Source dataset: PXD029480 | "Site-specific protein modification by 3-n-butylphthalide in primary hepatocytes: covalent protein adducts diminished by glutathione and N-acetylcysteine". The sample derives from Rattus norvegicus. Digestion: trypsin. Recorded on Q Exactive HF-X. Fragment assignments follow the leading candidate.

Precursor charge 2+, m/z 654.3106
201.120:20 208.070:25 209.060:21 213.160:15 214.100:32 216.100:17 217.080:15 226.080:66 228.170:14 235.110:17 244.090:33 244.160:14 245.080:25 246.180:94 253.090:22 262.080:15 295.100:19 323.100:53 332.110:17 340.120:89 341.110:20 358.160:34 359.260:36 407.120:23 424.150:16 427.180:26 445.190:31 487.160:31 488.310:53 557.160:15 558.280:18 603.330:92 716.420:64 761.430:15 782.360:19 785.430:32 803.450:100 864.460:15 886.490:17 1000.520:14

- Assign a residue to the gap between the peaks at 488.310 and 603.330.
  The gap is 115.020, which matches aspartate (D), residue mass 115.027.

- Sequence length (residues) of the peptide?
  11 amino acid residues.

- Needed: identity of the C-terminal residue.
  Lysine, i.e. K.

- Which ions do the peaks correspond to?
  213.160: internal IV
216.100: a2
226.080: b2-H2O
228.170: y2-H2O
244.090: b2
246.180: y2
340.120: b3-H2O
341.110: b3-NH3
358.160: internal LDE
359.260: y3
445.190: internal SLDE
487.160: b4-H2O
488.310: y4
603.330: y5
716.420: y6
785.430: y7-H2O
803.450: y7
1000.520: y9-CH4SO

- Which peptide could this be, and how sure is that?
  ENNM(+15.99)SLDEIVK (99%)

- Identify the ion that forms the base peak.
  The annotation at m/z 803.450 is y7, which stands for the last 7 residues (SLDEIVK), charge 1+.

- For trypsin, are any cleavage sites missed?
  None.